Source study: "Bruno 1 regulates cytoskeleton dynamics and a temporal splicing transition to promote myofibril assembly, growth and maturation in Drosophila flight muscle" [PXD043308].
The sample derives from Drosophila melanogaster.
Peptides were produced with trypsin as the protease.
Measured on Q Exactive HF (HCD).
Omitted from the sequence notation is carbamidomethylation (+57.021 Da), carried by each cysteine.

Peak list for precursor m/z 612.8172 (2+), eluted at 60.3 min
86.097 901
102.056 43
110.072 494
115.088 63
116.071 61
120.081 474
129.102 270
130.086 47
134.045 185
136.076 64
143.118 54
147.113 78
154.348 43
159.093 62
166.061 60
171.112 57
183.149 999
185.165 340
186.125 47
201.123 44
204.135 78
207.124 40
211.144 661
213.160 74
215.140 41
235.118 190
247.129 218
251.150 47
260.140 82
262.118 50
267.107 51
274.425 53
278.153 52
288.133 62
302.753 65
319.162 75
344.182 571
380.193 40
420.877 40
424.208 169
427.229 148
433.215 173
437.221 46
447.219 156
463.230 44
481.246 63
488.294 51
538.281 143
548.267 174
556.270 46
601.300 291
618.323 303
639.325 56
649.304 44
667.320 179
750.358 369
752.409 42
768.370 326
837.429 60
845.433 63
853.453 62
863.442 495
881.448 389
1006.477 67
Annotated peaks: y1 = 134.045, y2 = 247.129, y3 = 344.182, b2 = 288.133, b4 = 538.281, b5 = 667.320, b6 = 768.370, b7 = 881.448, b5-18 = 649.304, b6-18 = 750.358, b7-18 = 863.442, a2 = 260.140, a5 = 639.325, a7 = 853.453, int(LP-28) = 183.149, int(LP) = 211.144, int(TL) = 215.140, int(LH) = 251.150, int(HE) = 267.107, int(LHE) = 380.193, L/I immonium = 86.097, E immonium = 102.056, H immonium = 110.072, W immonium = 159.093
Hits: {"TWLHETLPLD": "99%"}
Modifications: none
Molecular formula: C57H85N13O17
Monoisotopic mass: 1223.6186 Da
Mass error: +1.0 ppm
Intensity explained: 60%
Backbone bonds with an ion: 7 of 9
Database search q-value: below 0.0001
Measured neutral mass: 1223.620 Da
Residues whose order the peaks leave open: T1-W2, L3-H4